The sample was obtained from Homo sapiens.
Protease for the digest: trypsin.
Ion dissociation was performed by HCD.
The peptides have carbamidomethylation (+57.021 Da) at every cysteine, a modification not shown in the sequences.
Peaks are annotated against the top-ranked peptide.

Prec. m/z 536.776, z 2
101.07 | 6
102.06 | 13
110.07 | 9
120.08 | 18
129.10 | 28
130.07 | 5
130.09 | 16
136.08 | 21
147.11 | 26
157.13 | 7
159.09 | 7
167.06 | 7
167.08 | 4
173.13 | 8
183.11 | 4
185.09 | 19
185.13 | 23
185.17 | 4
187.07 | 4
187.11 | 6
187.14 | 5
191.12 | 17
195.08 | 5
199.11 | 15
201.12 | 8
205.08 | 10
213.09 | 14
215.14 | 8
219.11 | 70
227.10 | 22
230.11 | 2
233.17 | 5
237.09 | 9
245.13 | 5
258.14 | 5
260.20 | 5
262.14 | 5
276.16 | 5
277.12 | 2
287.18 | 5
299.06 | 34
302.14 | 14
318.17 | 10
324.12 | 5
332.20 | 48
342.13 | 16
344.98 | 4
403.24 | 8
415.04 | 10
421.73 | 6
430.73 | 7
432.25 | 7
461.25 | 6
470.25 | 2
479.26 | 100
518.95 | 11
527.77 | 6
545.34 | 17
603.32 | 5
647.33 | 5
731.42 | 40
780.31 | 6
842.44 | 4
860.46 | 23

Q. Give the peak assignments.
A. y(1)+ at 147.11; y(2)+ at 276.16; y(3)+ at 432.25; y(4)+ at 545.34; y(5)+ at 731.42; y(6)+ at 860.46; y(6)++ at 430.73; y(7)++ at 479.26; b(2)+ at 213.09; b(3)+ at 342.13; y(1)-H2O+ at 129.10; y(1)-NH3+ at 130.09; y(2)-H2O+ at 258.14; y(6)-H2O+ at 842.44; y(6)-H2O++ at 421.73; b(2)-H2O+ at 195.08; b(3)-H2O+ at 324.12; a(2)+ at 185.09; parent-H2O++ at 527.77; immonium E at 102.06; immonium W at 159.09

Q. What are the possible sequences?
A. DPEWLREK
Confidence: high, 99%
Close rivals: none

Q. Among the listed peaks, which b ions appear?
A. b2 and b3.

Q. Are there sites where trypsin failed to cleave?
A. Missed after R6; count 1.